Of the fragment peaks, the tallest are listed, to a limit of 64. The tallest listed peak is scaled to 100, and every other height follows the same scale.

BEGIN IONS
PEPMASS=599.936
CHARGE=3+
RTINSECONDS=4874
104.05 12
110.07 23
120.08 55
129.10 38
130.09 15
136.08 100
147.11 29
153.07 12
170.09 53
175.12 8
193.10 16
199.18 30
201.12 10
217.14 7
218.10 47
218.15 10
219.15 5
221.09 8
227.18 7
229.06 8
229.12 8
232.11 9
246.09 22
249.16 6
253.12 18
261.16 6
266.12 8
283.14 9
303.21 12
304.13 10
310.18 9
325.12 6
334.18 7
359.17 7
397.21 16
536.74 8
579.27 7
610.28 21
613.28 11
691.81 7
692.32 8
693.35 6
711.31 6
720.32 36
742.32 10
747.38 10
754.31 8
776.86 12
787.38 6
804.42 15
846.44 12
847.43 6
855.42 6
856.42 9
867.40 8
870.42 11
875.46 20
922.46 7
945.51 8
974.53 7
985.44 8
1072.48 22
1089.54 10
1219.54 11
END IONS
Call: NMIGYFSDKETDSYK
Est. probability: 99%
Modifications: none
Molecular formula: C79H116N18O28S
Theoretical neutral mass: 1796.7927 Da
Backbone bonds with an ion: 12 of 14
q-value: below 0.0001
Precursor neutral mass: 1796.786 Da
Stretches of unproven order: N1-M2, T11-D12
Fragment ions:
- y1, 147.11
- y2, 310.18
- y3, 397.21
- y5, 613.28
- y6, 742.32
- y7, 870.42
- y8, 985.44
- y9, 1072.48
- y9++, 536.74
- y10, 1219.54
- y10++, 610.28
- y11++, 691.81
- y12++, 720.32
- y13++, 776.86
- b2, 246.09
- b3, 359.17
- y1-H2O, 129.10
- y1-NH3, 130.09
- y12-H2O++, 711.31
- b2-NH3, 229.06
- a2, 218.10
- int(GY-CO), 193.10
- int(GY), 221.09
- int(IGY), 334.18
- imm(M), 104.05
- imm(F), 120.08
- imm(Y), 136.08

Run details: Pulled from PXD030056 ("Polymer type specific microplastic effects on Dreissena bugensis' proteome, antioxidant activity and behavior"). Taxonomy: Dreissena rostriformis bugensis. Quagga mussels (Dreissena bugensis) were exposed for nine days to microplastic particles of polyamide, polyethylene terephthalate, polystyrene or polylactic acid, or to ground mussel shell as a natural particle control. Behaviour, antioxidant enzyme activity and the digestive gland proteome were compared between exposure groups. Conditions of this sample: material: digestive gland. Protein digestion was performed with trypsin. Instrument = Q Exactive HF-X.